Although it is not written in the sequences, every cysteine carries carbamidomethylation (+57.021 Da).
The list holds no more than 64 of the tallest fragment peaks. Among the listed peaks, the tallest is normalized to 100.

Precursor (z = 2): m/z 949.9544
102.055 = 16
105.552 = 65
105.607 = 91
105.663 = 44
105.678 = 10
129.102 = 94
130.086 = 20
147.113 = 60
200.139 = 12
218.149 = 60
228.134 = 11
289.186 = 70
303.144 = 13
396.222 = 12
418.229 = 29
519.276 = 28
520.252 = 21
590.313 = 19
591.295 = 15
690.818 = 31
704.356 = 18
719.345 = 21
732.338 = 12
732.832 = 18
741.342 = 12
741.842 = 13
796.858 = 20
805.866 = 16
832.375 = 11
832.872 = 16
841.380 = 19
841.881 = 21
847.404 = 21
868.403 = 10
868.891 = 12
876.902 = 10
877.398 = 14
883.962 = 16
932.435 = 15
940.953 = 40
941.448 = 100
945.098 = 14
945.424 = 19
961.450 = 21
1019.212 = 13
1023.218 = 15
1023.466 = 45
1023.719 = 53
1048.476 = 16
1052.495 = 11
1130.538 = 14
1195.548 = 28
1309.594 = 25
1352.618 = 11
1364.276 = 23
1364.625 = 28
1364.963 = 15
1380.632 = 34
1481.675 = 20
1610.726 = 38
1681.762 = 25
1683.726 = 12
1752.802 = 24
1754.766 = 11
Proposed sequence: YRAEAQQNSFNATEAAK (confident)
Modified residues: none
Monoisotopic mass: 1897.8919 Da
Share of listed intensity explained: 67%
Bond coverage: 13 of 16
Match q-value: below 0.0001
Assigned peaks: imm(E) (102.06), y1-H2O (129.10), y1-NH3 (130.09), y1 (147.11), y2-H2O (200.14), y2 (218.15), y3 (289.19), b2-NH3 (303.14), y4 (418.23), y5 (519.28), b4 (520.25), y6 (590.31), b5 (591.30), b12²⁺ (690.82), y7 (704.36), b6 (719.35), b13-H2O²⁺ (732.34), b13-NH3²⁺ (732.83), b13²⁺ (741.34), b13²⁺ M+1 (741.84), b14-H2O²⁺ (796.86), b14²⁺ (805.87), b15-H2O²⁺ (832.38), b15-NH3²⁺ (832.87), b15²⁺ (841.38), b15²⁺ M+1 (841.88), b7 (847.40), b16²⁺ (876.90), b16²⁺ M+1 (877.40), precursor-H2O²⁺ (940.95), precursor-NH3²⁺ (941.45), b8 (961.45), b9 (1048.48), y10 (1052.50), b10 (1195.55), b11 (1309.59), b12 (1380.63), b13 (1481.68), b14 (1610.73), b15 (1681.76), b16 (1752.80)

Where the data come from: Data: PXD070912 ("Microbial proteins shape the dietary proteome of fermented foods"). The peptides result from digestion with trypsin. The measurements used Orbitrap Exploris 480 as the mass spectrometer and HCD for fragmentation.